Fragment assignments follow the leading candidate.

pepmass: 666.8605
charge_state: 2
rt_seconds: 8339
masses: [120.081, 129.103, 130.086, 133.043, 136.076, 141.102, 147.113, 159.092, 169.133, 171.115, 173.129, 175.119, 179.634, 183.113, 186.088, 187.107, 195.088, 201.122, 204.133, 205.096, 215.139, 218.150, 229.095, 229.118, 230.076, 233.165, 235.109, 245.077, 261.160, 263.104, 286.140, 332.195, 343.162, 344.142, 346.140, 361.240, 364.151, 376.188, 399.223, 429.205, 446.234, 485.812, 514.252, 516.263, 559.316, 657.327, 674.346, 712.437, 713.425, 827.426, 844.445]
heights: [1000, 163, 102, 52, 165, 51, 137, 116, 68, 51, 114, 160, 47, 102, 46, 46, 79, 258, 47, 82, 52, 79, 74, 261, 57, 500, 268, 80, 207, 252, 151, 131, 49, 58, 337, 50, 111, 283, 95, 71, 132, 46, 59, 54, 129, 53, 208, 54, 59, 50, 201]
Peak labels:
  147.113 y1 +K
  218.150 y2 +A
  332.195 y3 +N
  446.234 y4 +N
  559.316 y5 +L
  674.346 y6 +D
  844.445 y8 +GI
  261.160 b2 +IF
  376.188 b3 +D
  129.103 y1-H2O
  130.086 y1-NH3
  201.122 y2-NH3
  429.205 y4-NH3
  657.327 y6-NH3
  827.426 y8-NH3
  233.165 a2
  171.115 int(LG)
  186.088 int(NA)
  229.095 int(NN)
  229.118 int(DL)
  235.109 int(FD-CO)
  263.104 int(FD)
  286.140 int(DLG)
  343.162 int(DLN)
  399.223 int(DLGI)
  120.081 immonium F
Ranked matches:
#1 IFDLGIDLNNAK - 0.99
Modifications: none
Intensity explained: 70%
Backbone bonds with an ion: 9 of 11
Source protein: Arabinose 5-phosphate isomerase (kdsD, B4EXK3)
Position in protein: 259-270
Organism: Proteus mirabilis
Neutral mass: 1331.706 Da
Order not fixed by the main ion series: I1-F2, G5-I6

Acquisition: Organisms in this study: Candida albicans and Proteus mirabilis HI4320. Sample details: strain: HI4320; medium: KBM cell culture medium; treatment: none (unconditioned medium); time: 5 h. Digestion enzyme: trypsin. These spectra were measured on Q Exactive HF.